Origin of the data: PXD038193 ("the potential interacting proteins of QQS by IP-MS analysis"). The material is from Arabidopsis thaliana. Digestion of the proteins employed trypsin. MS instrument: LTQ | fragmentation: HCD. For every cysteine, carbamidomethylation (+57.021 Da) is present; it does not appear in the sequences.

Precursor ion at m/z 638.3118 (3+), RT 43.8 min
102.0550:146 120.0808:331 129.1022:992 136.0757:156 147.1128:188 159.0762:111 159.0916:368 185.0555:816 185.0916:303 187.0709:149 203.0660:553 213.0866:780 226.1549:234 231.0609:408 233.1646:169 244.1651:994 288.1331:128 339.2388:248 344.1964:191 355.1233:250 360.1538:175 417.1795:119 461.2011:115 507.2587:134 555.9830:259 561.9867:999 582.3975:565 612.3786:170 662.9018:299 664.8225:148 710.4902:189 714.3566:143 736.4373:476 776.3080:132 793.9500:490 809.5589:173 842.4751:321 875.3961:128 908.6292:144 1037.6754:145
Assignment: EGEGLVWEHVQQTWSK
Confidence: 90%
PTMs: none; Precursor error: +1.1 ppm; Backbone bonds with an ion: 5 of 15; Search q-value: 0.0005; Order not shown by the fragments: E1-G2, E3-L5, W7-E8, H9-S15
Fragment annotation: {"147.11": "y1", "507.26": "y8++", "664.82": "y10++", "714.36": "y11++", "187.07": "b2", "129.10": "y1-H2O", "355.12": "b4-H2O", "875.40": "b15-NH3++", "102.06": "a1", "159.08": "a2", "159.09": "W immonium"}
Likely co-fragmented peptide: DDPDFTWEVVKPLKPK (3+, m/z 638.67): b2 231.06, y2 244.17, y5 582.40, y6 710.49, y7 809.56, y8 908.63, y9 1037.68